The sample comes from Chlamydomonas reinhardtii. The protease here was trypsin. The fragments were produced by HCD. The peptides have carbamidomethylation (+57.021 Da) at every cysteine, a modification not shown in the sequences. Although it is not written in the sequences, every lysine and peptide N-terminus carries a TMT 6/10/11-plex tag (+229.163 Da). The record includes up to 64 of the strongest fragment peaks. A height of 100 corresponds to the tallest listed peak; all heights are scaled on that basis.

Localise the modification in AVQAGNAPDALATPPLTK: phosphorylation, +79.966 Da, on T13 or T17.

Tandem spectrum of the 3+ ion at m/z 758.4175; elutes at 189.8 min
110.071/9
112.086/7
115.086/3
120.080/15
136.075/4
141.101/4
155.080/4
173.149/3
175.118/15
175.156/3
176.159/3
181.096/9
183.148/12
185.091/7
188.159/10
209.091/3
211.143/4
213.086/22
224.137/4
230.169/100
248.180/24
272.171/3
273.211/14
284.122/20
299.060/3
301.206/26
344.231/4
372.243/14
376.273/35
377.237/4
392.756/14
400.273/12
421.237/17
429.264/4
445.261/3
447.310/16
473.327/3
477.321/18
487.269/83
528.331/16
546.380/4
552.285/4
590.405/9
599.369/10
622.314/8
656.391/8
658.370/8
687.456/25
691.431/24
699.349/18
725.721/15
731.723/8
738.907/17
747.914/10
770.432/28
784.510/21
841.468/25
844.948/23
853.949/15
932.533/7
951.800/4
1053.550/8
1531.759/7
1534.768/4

T13, not T17, is consistent with y2+ at 477.321, y4+ at 687.456 and y5+ at 784.510. Answer: T13 (AVQAGNAPDALAT(ph)PPLTK).

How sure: 99%
Identified fragments:
intact tag: 230.169
a1+: 273.211
int APD: 284.122
b1+: 301.206
y4++: 344.231
y1+: 376.273
y5++: 392.756
b2+: 400.273
y2+: 477.321
b3+: 528.331
y3+: 590.405
b4+: 599.369
b5+: 656.391
y4+: 687.456
b6+: 770.432
y5+: 784.510
b7+: 841.468
b9+: 1053.550